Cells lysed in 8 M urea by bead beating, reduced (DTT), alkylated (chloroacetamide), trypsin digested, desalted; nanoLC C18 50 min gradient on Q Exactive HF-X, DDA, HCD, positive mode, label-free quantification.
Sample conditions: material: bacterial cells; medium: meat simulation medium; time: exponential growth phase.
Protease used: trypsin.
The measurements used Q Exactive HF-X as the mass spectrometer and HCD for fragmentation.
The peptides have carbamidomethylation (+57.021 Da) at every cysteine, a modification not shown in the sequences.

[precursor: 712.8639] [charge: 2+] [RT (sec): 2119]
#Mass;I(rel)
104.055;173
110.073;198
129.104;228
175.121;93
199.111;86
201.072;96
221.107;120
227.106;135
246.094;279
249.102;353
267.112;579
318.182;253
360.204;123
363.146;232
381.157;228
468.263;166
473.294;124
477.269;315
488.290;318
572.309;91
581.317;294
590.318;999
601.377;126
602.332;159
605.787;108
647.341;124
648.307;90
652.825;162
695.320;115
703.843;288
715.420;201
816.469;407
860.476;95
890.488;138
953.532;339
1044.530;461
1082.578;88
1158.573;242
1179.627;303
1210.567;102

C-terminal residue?
Arginine, written R.

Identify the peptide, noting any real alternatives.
{"MNPEHTIEIGQR": "confident"}

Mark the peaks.
| m/z | ion |
|---|---|
| 104.055 | M immonium |
| 110.073 | H immonium |
| 175.121 | y(1) |
| 199.111 | int. PE-CO |
| 227.106 | int. PE |
| 246.094 | b(2) |
| 249.102 | int. EH-H2O |
| 267.112 | int. EH |
| 360.204 | y(3) |
| 468.263 | y(8)-H2O 2+ |
| 473.294 | y(4) |
| 477.269 | y(8) 2+ |
| 581.317 | y(10)-H2O 2+ |
| 590.318 | y(10) 2+ |
| 602.332 | y(5) |
| 647.341 | y(11) 2+ |
| 715.420 | y(6) |
| 816.469 | y(7) |
| 953.532 | y(8) |
| 1082.578 | y(9) |
| 1179.627 | y(10) |

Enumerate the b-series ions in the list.
b2.